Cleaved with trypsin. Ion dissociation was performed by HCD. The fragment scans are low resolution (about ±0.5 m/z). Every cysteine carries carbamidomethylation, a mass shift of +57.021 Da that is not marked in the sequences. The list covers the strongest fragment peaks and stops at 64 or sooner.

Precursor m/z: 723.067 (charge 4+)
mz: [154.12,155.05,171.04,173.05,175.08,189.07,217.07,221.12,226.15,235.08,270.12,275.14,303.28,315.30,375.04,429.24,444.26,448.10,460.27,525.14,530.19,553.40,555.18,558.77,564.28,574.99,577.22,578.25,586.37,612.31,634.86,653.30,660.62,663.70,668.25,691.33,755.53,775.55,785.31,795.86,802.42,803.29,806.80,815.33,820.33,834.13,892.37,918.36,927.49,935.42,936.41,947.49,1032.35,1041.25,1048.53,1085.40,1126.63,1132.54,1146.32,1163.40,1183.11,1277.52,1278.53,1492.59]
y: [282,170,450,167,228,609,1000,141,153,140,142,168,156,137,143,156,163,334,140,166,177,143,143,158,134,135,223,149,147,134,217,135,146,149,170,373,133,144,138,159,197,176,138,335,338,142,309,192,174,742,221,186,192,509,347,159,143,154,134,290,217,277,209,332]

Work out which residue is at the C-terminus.
Arginine [R].

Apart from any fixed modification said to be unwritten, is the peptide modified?
No, nothing to report.

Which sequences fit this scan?
SEAGYGPFGQEHHSQTQLDENESWR (prob. 99%)

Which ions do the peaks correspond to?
{"217.07": "b2", "935.42": "y7", "189.07": "a2", "1041.25": "y17++", "691.33": "y5", "1048.53": "y8", "820.33": "y6", "815.33": "y13++", "448.10": "y3", "1492.59": "y12", "1163.40": "y19++", "1277.52": "y10", "175.08": "y1", "577.22": "y4", "936.41": "y7 13C", "1278.53": "y10 13C", "918.36": "y7-NH3", "270.12": "b3-H2O"}

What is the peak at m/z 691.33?
The annotation at m/z 691.33 is y5, which stands for the last 5 residues (NESWR), charge 1+.